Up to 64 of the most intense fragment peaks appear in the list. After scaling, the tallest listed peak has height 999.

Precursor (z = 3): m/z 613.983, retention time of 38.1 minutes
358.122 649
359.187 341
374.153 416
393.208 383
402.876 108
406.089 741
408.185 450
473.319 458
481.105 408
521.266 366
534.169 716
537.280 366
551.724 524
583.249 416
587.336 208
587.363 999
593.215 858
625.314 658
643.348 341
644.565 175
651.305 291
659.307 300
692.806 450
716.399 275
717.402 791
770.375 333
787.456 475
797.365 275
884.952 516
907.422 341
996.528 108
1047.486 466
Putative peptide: AAITHPAFDEAENAVRK
ID confidence: 90%
PTMs: none
Chemical formula: C80H126N24O26
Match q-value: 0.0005
Organism: Flavobacterium johnsoniae
Precursor neutral mass: 1838.927 Da
Residues whose order the peaks leave open: A2-P6, A7-A11, A14-K17
Peaks accounted for:
358.122 649 n/a
359.187 341 n/a
374.153 416 n/a
393.208 383 n/a
402.876 108 n/a
406.089 741 n/a
408.185 450 n/a
473.319 458 y4
481.105 408 n/a
521.266 366 n/a
534.169 716 n/a
537.280 366 n/a
551.724 524 n/a
583.249 416 n/a
587.336 208 n/a
587.363 999 y5
593.215 858 n/a
625.314 658 y11^2+
643.348 341 n/a
644.565 175 n/a
651.305 291 n/a
659.307 300 n/a
692.806 450 n/a
716.399 275 y6
717.402 791 n/a
770.375 333 n/a
787.456 475 n/a
797.365 275 n/a
884.952 516 y16^2+
907.422 341 n/a
996.528 108 n/a
1047.486 466 n/a

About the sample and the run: Taxon: Flavobacterium johnsoniae. The sample: medium: CYE medium. The sample was digested using trypsin. These spectra were measured on timsTOF Pro.